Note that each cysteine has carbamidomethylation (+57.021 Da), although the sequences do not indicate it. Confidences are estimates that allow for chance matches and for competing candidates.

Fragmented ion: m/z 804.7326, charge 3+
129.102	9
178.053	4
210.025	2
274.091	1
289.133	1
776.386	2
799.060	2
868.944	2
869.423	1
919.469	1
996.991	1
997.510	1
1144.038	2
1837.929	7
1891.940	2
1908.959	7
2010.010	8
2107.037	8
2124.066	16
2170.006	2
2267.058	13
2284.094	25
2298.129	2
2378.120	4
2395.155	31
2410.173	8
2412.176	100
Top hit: KCNTATCATQRLANFLVRSSN (confidence 90%)
Modified residues: only the fixed ones
Molecular formula: C98H166N34O33S2
Calculated monoisotopic mass: 2411.1798 Da
Explained intensity: 73%
Cleavages seen: 6 of 20
Source protein: Islet amyloid polypeptide (Iapp, P12968)
Position in protein: 38-58
Species: Mus musculus
Neutral mass: 2411.176 Da
Fragment assignments:
2412.176 prec
2284.094 y20
2124.066 y19
2267.058 y20-NH3
2107.037 y19-NH3
2010.010 y18
1837.929 y16
1908.959 y17
1891.940 y17-NH3
868.944 y15²⁺
799.060 prec-NH3³⁺
289.133 b2
996.991 y18-NH3²⁺
919.469 y16²⁺

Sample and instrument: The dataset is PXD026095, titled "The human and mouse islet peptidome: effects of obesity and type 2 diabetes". The study covers Homo sapiens and Mus musculus. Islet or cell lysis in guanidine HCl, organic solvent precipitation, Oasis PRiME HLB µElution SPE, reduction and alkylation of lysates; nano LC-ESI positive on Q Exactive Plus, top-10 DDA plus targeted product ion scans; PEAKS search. The samples were not digested with a protease.